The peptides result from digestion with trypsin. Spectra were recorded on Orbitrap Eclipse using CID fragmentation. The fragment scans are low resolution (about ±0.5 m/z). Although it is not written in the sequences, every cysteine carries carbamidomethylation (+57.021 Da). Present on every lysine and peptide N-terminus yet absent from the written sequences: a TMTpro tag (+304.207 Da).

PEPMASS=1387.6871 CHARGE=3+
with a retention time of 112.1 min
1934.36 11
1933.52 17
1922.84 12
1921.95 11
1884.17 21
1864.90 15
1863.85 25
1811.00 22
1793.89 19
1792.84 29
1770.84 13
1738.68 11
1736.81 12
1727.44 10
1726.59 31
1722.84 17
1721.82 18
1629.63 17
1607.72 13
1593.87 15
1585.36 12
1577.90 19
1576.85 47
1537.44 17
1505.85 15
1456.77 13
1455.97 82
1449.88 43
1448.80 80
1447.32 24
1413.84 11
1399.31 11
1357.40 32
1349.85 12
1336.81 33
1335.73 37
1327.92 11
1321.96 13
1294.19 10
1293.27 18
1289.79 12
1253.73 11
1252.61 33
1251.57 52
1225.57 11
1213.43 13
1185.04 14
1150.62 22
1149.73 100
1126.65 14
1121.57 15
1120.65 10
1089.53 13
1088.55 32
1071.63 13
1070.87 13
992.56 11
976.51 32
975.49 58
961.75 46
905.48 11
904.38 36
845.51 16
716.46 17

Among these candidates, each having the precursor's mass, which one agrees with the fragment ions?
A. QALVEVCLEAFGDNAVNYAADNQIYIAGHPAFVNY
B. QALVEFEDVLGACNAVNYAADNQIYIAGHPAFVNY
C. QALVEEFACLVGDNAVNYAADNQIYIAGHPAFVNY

QALVEFEDVLGACNAVNYAADNQIYIAGHPAFVNY (B). Ion types: b and y; matched: 19 for A, 27 for B and 21 for C.

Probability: 98%
Ions assigned: 904.38 [y8]; 975.49 [y9]; 1088.55 [y10]; 1251.57 [y11]; 1721.82 [y15]; 1792.84 [y16]; 1863.85 [y17]; 1070.87 [y19++]; 1120.65 [y20++]; 1213.43 [y22++]; 1293.27 [y23++]; 1357.40 [y25++]; 1413.84 [y26++]; 1585.36 [y29++]; 716.46 [b4]; 845.51 [b5]; 992.56 [b6]; 1121.57 [b7]; 1335.73 [b9]; 1448.80 [b10]; 1505.85 [b11]; 1576.85 [b12]; 1736.81 [b13]; 1921.95 [b15]; 1149.73 [b18++]; 1185.04 [b19++]; 1399.31 [b23++]; 1455.97 [b24++]; 1537.44 [b25++]; 1593.87 [b26++]; 1629.63 [b27++]; 1726.59 [b29++]; 1884.17 [b32++]; 1933.52 [b33++]; 905.48 [y8 isotope]; 976.51 [y9 isotope]; 1089.53 [y10 isotope]; 1252.61 [y11 isotope]; 1336.81 [b9 isotope]; 1449.88 [b10 isotope]; 1577.90 [b12 isotope]; 1722.84 [y15 isotope]; 1793.89 [y16 isotope]; 1922.84 [b15 isotope]